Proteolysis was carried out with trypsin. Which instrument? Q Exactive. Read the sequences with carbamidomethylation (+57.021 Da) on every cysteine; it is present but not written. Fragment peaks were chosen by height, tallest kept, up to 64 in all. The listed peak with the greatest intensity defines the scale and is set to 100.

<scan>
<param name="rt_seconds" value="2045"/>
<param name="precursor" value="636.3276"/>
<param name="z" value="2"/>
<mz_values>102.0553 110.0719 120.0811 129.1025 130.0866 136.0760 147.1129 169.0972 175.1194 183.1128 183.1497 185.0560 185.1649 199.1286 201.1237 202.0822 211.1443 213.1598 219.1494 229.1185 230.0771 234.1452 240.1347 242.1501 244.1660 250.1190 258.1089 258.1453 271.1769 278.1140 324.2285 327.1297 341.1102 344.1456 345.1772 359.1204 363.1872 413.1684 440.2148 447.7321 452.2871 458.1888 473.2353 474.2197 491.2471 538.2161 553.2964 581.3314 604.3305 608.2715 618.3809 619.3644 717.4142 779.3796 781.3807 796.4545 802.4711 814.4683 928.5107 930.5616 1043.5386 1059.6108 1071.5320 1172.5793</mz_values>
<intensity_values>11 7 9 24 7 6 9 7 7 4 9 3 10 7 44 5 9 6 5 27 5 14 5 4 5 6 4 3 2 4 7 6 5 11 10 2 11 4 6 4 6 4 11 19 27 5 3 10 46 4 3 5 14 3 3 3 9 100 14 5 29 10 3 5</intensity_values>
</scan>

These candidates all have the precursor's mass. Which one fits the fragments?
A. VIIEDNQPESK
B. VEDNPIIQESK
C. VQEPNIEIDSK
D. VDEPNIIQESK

B, i.e. VEDNPIIQESK. The matched b and y ions number 5 for A, 13 for B, 3 for C and 9 for D.

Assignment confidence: high
Explained peaks: immonium E = 102.0553; y1-H2O = 129.1025; y1-NH3 = 130.0866; y1 = 147.1129; int(PI-CO) = 183.1497; a2 = 201.1237; int(DN-CO) = 202.0822; int(PI) = 211.1443; b2 = 229.1185; int(DN) = 230.0771; y2 = 234.1452; int(IQ) = 242.1501; int(QE) = 258.1089; int(PII) = 324.2285; int(DNP) = 327.1297; int(EDN-H2O) = 341.1102; b3 = 344.1456; y3-H2O = 345.1772; int(EDN) = 359.1204; y3 = 363.1872; int(DNPI) = 440.2148; int(PIIQ) = 452.2871; b4 = 458.1888; y4-H2O = 473.2353; y4-NH3 = 474.2197; y4 = 491.2471; b5-NH3 = 538.2161; int(PIIQE) = 581.3314; y5 = 604.3305; y6 = 717.4142; y7-H2O = 796.4545; y7 = 814.4683; y8 = 928.5107; y9 = 1043.5386; y10 = 1172.5793